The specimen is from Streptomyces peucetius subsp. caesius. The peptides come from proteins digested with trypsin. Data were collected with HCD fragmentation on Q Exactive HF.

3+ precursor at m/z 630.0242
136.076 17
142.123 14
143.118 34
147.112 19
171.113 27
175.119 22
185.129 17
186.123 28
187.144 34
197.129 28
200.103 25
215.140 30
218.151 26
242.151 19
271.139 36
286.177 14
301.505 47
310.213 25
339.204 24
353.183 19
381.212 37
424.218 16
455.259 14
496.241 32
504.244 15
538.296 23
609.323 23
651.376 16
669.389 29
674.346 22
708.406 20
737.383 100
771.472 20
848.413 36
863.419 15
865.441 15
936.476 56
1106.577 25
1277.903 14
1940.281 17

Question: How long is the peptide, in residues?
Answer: 19 residues in total.

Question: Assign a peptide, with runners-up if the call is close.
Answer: ITIAAQALGIAQGALDYAK (prob. 99%)

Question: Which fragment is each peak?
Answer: 147.112 -> y1 +K, 218.151 -> y2 +A, 381.212 -> y3 +Y, 496.241 -> y4 +D, 609.323 -> y5 +L, 737.383 -> y7 +GA, 865.441 -> y8 +Q, 936.476 -> y9 +A, 1106.577 -> y11 +GI, 215.140 -> b2 +IT, 669.389 -> b7, 848.413 -> y8-17, 424.218 -> y8-18^2+, 197.129 -> b2-18, 310.213 -> b3-18, 651.376 -> b7-18, 187.144 -> a2, 143.118 -> LG-28 internal, 171.113 -> LG internal, 185.129 -> IA internal, 200.103 -> AQ internal, 242.151 -> ALG internal, 271.139 -> AAQ internal, 286.177 -> TIA internal, 136.076 -> immonium Y

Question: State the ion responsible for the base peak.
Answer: m/z 737.383 is y7: the last 7 residues (GALDYAK), charge 1+.

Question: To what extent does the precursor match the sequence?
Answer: With a calculated m/z of 630.0228, the error comes to +2.2 ppm.

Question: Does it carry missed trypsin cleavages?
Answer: Missed cleavages: none.

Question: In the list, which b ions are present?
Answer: b2 and b7.